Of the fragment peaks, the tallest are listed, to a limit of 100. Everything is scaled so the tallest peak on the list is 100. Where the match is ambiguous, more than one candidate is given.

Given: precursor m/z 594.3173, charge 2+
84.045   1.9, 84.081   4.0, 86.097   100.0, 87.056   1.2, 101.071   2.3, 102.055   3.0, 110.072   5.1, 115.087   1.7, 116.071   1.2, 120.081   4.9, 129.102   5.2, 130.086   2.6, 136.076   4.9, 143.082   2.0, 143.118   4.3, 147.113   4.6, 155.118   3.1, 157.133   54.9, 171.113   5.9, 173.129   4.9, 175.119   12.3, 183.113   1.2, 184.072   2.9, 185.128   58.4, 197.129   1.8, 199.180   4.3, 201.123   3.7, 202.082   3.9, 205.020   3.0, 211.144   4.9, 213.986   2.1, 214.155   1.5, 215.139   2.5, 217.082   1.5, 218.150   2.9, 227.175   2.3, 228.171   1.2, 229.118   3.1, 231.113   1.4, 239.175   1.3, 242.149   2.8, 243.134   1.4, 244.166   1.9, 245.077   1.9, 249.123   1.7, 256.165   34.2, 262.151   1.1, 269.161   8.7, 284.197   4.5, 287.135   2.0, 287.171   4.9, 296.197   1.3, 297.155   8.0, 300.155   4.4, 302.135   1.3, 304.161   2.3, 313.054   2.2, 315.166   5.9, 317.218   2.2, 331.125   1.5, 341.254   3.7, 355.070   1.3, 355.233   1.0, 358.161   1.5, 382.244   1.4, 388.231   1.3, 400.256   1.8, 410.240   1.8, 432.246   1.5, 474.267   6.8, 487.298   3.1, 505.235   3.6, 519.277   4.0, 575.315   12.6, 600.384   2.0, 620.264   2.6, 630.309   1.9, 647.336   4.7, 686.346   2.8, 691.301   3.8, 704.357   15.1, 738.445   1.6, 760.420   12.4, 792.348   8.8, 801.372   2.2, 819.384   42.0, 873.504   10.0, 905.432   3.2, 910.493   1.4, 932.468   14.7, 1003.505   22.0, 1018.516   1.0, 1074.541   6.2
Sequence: LAAIDETGIER
Confidence: near certain
Elemental formula: C50H86N14O19 | Precursor error: +0.6 ppm | Intensity explained: 68% | Bonds covered: 9 of 10 | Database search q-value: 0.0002 | Order not fixed by the main ion series: G8-I9
Annotated peaks:
  84.045 imm E-H2O
  86.097 imm L/I
  102.055 imm E
  115.087 AA-CO internal
  143.082 AA internal
  143.118 GI-CO internal
  157.133 a2
  171.113 GI internal
  175.119 y1
  185.128 b2
  201.123 ID-CO internal
  215.139 IE-CO internal
  217.082 DE-CO internal
  228.171 a3
  229.118 ID internal
  243.134 IE internal
  245.077 DE internal
  256.165 b3
  287.135 y2-NH3
  300.155 AID internal
  304.161 y2
  358.161 IDE internal
  474.267 y4
  575.315 y5
  686.346 y6-H2O
  704.357 y6
  801.372 y7-H2O
  819.384 y7
  932.468 y8
  1003.505 y9
  1074.541 y10

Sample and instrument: Digestion: trypsin. Instrument of acquisition: Q Exactive.